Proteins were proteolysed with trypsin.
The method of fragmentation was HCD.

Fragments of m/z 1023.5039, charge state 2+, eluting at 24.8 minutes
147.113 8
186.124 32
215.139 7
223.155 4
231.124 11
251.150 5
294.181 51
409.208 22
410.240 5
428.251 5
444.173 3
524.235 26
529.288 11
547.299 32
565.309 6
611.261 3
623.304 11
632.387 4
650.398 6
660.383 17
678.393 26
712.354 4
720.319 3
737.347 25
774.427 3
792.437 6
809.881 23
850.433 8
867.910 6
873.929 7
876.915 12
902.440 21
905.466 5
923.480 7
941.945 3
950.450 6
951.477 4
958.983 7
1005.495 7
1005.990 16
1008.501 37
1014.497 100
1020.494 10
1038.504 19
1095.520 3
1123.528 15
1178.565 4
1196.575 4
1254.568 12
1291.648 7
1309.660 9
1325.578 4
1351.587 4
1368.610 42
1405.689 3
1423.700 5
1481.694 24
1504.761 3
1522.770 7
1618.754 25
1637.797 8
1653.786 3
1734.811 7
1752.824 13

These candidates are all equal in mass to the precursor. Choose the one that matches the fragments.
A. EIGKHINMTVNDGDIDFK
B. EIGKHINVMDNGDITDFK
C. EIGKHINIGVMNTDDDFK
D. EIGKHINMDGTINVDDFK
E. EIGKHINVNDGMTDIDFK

EIGKHINMDGTINVDDFK, listed as D.

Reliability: 99%
Annotation: y1 147.113, y2 294.181, y3 409.208, y4 524.235, y5 623.304, y6 737.347, y7 850.433, y8 951.477, y9 1008.501, y10 1123.528, y11 1254.568, y12 1368.610, y13 1481.694, y14 1618.754, y14 2+ 809.881, y15 2+ 873.929, y16 2+ 902.440, y17 2+ 958.983, b4 428.251, b5 565.309, b6 678.393, b7 792.437, b8 923.480, b9 1038.504, b10 1095.520, b11 1196.575, b12 1309.660, b13 1423.700, b13 2+ 712.354, b14 1522.770, b15 1637.797, b16 1752.824, b16 2+ 876.915, b17 2+ 950.450, y6-NH3 720.319, y12-NH3 1351.587, b4-H2O 410.240, b5-H2O 547.299, b6-H2O 660.383, b7-H2O 774.427, b8-H2O 905.466, b9-H2O 1020.494, b11-H2O 1178.565, b12-H2O 1291.648, b13-H2O 1405.689, b14-H2O 1504.761, b16-H2O 1734.811, b16-H2O 2+ 867.910, b17-NH3 2+ 941.945, a2 215.139, a6 650.398, prec-H2O 2+ 1014.497, GK internal 186.124, HI-CO internal 223.155, HI internal 251.150, NVDD internal 444.173